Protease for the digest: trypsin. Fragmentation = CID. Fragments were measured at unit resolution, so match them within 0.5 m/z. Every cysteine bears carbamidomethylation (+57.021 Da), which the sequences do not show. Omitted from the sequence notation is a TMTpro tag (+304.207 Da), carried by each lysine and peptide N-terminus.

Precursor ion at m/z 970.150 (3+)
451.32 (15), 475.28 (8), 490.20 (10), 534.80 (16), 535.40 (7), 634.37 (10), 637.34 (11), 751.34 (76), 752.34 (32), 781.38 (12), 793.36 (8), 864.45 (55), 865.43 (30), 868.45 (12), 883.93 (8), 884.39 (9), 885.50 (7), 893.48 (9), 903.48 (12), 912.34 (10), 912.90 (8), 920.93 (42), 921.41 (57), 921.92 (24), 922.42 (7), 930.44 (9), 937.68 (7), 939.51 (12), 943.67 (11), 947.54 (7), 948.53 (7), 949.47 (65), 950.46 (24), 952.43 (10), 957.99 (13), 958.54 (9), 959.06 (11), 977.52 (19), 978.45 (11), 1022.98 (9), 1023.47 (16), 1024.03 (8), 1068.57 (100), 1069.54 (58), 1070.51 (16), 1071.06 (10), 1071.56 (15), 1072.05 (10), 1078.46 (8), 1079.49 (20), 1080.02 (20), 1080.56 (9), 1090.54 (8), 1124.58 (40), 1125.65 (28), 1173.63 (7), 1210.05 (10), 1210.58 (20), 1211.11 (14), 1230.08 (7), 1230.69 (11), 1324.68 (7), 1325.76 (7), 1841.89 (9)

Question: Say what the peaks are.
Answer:
y(4)+: 490.20
y(5)+: 637.34
y(6)+: 751.34
y(7)+: 864.45
y(8)+: 977.52
y(9)+: 1124.58
y(11)+: 1324.68
y(16)++: 921.41
b(3)+: 634.37
b(4)+: 781.38
b(5)+: 868.45
b(7)+: 1068.57
b(7)++: 534.80
b(12)++: 793.36
b(16)++: 1023.47
b(17)++: 1080.02
b(19)++: 1210.58
b(6)-H2O+: 949.47
b(14)-H2O++: 883.93
a(6)+: 939.51
y(6)+ isotope: 752.34
y(7)+ isotope: 865.43
b(6)-H2O+ isotope: 950.46
y(8)+ isotope: 978.45
b(7)+ isotope: 1069.54
y(9)+ isotope: 1125.65
y(11)+ isotope: 1325.76

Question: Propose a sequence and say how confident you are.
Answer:
1. SELM(+15.99)SVTPNTGM(+15.99)SLFIINFEEGR - 0.99

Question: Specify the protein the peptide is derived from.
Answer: Fructose-2,6-bisphosphatase TIGAR (TIGAR, Q9NQ88), residues 224 to 246.